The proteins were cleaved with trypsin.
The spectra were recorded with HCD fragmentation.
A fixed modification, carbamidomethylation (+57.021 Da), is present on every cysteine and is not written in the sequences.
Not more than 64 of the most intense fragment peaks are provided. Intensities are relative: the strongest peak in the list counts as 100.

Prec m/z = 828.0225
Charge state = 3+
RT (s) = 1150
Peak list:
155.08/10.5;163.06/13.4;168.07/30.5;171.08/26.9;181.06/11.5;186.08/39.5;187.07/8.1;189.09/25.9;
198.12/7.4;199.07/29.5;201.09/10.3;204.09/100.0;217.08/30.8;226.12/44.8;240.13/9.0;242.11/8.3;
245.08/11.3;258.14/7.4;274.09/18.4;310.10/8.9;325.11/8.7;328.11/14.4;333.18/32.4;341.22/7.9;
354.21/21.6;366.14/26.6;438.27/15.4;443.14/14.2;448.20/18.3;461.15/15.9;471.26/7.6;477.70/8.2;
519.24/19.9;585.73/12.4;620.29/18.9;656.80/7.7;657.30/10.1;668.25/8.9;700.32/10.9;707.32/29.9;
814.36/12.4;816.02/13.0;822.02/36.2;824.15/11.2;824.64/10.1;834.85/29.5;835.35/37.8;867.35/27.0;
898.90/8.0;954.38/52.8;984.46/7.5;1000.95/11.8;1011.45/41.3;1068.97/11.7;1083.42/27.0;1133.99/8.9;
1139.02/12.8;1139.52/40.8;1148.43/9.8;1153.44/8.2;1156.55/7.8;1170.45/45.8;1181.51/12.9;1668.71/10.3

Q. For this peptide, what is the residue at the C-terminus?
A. Lysine [K].

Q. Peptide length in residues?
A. Residue count: 24.

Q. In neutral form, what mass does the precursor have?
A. Using (m/z − 1.00728) × 3, the mass is 2481.046 Da.

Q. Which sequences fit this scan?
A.
#1 ESEDPQKPGSSGLSESCSTAN[Deamidated]GEK (confidence 99%)

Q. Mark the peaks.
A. 954.38 (y9); 1170.45 (y11); 226.12 (int. PQ); 1011.45 (y20^2+); 835.35 (y17^2+ 13C); 822.02 (parent-18^3+); 333.18 (y3); 217.08 (b2); 707.32 (y7); 834.85 (y17^2+); 199.07 (b2-18); 867.35 (y8); 1083.42 (y10); 189.09 (a2); 354.21 (int. PQK); 519.24 (y5); 620.29 (y6); 448.20 (y4); 461.15 (b4); 328.11 (b3-18); 443.14 (b4-18); 1181.51 (b12-18); 585.73 (y11^2+); 814.36 (b7); 1068.97 (y21^2+); 245.08 (int. ED); 700.32 (b14^2+); 155.08 (int. PG); 1668.71 (y17); 657.30 (b13^2+ 13C); 668.25 (b6-18); 242.11 (int. PGS); 477.70 (y9^2+); 1153.44 (y11-17); 187.07 (int. AN[Deamidated]); 898.90 (y18^2+); 656.80 (b13^2+); 258.14 (y2-18); 198.12 (int. PQ-28)